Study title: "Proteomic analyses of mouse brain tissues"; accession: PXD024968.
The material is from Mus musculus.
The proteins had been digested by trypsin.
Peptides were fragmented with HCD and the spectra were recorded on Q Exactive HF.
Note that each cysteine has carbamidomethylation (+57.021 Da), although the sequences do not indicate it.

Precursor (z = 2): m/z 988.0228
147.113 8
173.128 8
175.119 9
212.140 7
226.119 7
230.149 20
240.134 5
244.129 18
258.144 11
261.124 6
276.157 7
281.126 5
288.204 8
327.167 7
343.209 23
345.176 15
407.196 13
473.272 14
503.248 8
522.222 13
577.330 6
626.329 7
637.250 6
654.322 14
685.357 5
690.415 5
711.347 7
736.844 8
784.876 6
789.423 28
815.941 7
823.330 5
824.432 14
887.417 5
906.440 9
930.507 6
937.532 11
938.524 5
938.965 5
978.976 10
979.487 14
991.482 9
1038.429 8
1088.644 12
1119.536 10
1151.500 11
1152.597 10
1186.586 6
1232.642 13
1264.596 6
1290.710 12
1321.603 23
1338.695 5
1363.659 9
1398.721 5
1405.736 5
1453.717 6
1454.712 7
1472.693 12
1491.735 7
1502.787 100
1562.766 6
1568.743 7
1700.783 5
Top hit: DKTKPDSDWIVITSTLR [90%]
Modifications: none; Formula: C87H143N23O29; Error: -5.6 ppm; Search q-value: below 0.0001; Protein match: Titin (Ttn, A2ASS6); Location: 16631-16647; Organism: Mus musculus; Neutral mass: 1974.031 Da
Matched peaks: 1502.787 = y13+; 244.129 = b2+; 345.176 = b3+; 473.272 = b4+; 1088.644 = y9+; 1290.710 = y11+; 175.119 = y1+; 288.204 = y2+; 327.167 = b3-H2O+; 815.941 = y14++; 226.119 = b2-H2O+; 577.330 = y5+; 930.507 = y16++; 1186.586 = b10+; 887.417 = b8+; 685.357 = b6+; 1398.721 = b12+; 690.415 = y6+; 1405.736 = y12+